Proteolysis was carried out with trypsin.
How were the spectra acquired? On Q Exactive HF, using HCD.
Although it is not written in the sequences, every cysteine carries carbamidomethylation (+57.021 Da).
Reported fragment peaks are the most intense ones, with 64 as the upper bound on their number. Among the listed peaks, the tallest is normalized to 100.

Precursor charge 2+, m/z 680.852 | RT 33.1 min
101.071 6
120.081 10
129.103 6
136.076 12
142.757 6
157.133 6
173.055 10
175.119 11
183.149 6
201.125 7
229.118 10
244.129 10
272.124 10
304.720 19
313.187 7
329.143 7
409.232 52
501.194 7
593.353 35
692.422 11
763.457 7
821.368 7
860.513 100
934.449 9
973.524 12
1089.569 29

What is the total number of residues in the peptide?
Residues: 14.

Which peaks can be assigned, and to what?
y1 at 175.119 | y3 at 409.232 | y5 at 593.353 | y6 at 692.422 | y7 at 763.457 | y8 at 860.513 | y11 at 1089.569 | b2 at 173.055 | b3 at 272.124 | b4 at 329.143 | b6 at 501.194 | a3 at 244.129

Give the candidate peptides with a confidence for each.
DGVGGDPAVALPHR, probability 0.99